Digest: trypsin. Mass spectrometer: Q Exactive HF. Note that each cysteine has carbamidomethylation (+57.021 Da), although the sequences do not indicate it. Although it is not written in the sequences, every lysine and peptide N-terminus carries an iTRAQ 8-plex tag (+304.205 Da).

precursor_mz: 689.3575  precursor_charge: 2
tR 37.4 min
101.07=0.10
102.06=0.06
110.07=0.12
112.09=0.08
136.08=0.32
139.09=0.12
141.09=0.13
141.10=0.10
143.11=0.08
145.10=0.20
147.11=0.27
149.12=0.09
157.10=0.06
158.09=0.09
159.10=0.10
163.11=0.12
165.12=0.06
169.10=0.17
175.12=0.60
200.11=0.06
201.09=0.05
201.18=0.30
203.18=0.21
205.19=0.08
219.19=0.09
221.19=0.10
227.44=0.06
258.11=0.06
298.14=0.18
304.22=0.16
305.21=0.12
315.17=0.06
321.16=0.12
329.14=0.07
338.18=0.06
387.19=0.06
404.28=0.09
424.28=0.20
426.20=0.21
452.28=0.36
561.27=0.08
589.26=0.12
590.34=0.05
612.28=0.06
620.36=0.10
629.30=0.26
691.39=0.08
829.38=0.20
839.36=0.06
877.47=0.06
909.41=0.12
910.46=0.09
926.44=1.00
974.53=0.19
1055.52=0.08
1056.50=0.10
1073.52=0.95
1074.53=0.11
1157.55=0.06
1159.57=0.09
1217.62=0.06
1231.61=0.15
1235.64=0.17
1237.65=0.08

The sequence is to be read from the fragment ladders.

The neutral mass calculated from the precursor m/z 689.3575 and charge 2+ is 1376.700 Da.

The y series is read from the C-terminus and starts from water plus a proton (19.018):
y1 175.12: +156.10 = R
y2 338.18: +163.06 = Y
y4 629.30: +291.12 = a gap that fits Q + Y (order open)
y6 829.38: +200.08 = a gap that fits A + E (order open)
y7 926.44: +97.06 = P
What is left from the last y ion to MH+: 451.27 = F with the terminal +304.21

b ladder, read from the N-terminal end, beginning with a proton (1.007):
b1 452.28: +451.27 = F with the terminal +304.21
b? 877.47: +425.19 = an unresolved gap
Last b -> MH+ - H2O (whole peptide): 482.23 = an unresolved gap

Joining the ladders at b 877.47 and y 629.30: 128.06 = Q
Joining the ladders at b 877.47 and y 338.18: 163.06 = Y

So far the sequence reads FP[200.08]QYYR, with masses in place of the unread parts.

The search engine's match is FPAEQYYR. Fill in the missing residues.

- AE: calculated 200.080, observed 200.08
Peptide mass: 1376.703 Da (calculated).

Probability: 0.99
Peak assignments: 175.12 is y1, 338.18 is y2, 629.30 is y4, 829.38 is y6, 926.44 is y7, 452.28 is b1, 877.47 is b5, 158.09 is y1-17, 321.16 is y2-17, 612.28 is y4-17, 909.41 is y7-17, 424.28 is a1, 298.14 is int. PAE, 329.14 is int. AEQ, 426.20 is int. PAEQ, 589.26 is int. PAEQY, 101.07 is Q immonium, 102.06 is E immonium, 112.09 is R-17 immonium, 136.08 is Y immonium